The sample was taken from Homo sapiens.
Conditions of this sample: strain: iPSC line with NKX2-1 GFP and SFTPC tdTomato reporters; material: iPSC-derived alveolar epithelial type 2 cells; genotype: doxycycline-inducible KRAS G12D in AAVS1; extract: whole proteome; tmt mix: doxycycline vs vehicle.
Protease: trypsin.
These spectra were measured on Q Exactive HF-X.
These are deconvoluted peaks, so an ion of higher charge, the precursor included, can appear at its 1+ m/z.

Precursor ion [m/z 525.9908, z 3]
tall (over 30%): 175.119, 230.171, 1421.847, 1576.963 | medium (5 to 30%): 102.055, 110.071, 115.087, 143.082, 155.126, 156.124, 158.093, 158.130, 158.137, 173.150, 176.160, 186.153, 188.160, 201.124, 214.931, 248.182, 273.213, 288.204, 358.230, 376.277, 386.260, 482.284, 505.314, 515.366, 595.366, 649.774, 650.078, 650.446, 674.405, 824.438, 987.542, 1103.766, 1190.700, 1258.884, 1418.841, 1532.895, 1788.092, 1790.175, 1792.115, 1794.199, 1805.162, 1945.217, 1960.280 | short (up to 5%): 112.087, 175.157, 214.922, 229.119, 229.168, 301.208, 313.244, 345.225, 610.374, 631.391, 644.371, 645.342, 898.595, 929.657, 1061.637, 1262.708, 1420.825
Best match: [+229.1629]-QTSTK[+229.1629]GQVLR - probable
PTMs: a TMT 6/10/11-plex tag on the N-terminus and a TMT 6/10/11-plex tag on K5; Elemental formula: C62[13C]8H124N18[15N]2O20; Calculated monoisotopic mass: 1574.9510 Da; Precursor error: -0.3 ppm; Intensity explained: 23%; Organism: Homo sapiens; Precursor neutral mass: 1574.951 Da
Annotation: 175.12 -> y(1)+; 288.20 -> y(2)+; 358.23 -> b(1)+; 1061.64 -> b(6)+; 158.09 -> y(1)-NH3+; 112.09 -> imm(R-NH3); 230.17 -> cleaved tag